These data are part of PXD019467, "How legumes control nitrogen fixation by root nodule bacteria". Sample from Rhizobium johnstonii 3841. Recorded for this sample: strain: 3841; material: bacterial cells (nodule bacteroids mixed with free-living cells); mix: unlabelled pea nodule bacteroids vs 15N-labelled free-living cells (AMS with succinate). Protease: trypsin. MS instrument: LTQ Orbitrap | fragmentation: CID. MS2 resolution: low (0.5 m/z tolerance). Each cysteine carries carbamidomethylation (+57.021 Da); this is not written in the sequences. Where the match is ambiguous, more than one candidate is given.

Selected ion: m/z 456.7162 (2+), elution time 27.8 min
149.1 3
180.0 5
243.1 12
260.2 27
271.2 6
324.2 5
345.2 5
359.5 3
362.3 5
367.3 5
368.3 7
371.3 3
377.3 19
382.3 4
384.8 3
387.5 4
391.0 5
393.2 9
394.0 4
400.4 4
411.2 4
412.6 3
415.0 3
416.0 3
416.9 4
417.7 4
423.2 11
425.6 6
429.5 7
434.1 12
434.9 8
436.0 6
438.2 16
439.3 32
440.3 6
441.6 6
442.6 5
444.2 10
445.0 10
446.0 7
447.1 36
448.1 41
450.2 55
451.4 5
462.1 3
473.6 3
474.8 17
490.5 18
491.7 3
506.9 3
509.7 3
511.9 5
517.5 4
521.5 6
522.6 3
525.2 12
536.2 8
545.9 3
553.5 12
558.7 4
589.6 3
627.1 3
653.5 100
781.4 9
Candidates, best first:
1. MQYLSDR (90%)
PTMs: none
Precursor error: +0.8 ppm
Cleavages seen: 4 of 6
From protein: Parvulin-like PPIase (RL4297, Q1MB98)
Protein positions: 94-100
Precursor neutral mass: 911.418 Da
Residues whose order the peaks leave open: S5-R7
Ions assigned: b2-NH3 (243.1); b2 (260.2); y3 (377.3); b3 (423.2); parent-H2O++ (448.1); y4 (490.5); b4 (536.2); y5 (653.5); y6 (781.4)